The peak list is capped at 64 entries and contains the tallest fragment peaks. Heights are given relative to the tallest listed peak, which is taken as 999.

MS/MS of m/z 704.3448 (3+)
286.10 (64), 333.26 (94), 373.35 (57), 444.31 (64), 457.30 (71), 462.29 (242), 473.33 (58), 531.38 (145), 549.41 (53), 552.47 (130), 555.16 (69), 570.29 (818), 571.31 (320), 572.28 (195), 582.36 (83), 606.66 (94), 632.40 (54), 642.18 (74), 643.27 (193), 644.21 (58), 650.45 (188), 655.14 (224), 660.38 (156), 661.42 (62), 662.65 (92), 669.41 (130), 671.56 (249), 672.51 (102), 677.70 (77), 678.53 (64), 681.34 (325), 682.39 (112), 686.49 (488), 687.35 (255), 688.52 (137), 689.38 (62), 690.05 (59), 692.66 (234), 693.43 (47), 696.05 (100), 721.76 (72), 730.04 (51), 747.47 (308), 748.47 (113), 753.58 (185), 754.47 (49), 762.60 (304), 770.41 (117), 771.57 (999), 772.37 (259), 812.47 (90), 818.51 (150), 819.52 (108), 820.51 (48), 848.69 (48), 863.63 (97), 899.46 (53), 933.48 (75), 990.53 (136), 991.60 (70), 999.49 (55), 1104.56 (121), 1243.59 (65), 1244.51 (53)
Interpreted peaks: [(473.33, "y5"), (570.29, "y6"), (812.47, "y8"), (899.46, "y9"), (671.56, "y13^2"), (721.76, "y14^2"), (863.63, "y17^2"), (582.36, "b6"), (669.41, "b7"), (770.41, "b8"), (549.41, "b11^2"), (606.66, "b12^2"), (650.45, "b13^2"), (771.57, "b15^2"), (848.69, "b17^2"), (762.60, "b15-H2O^2"), (571.31, "y6 M+1")]
Top candidate: AKGEPVSTPTEDSLEPGPDGK - very high
PTMs: none; Error: +2.8 ppm; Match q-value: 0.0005; Measured neutral mass: 2110.013 Da

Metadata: Species of origin: Magallana gigas. Proteolysis: trypsin. The fragment scans are low resolution (about ±0.5 m/z).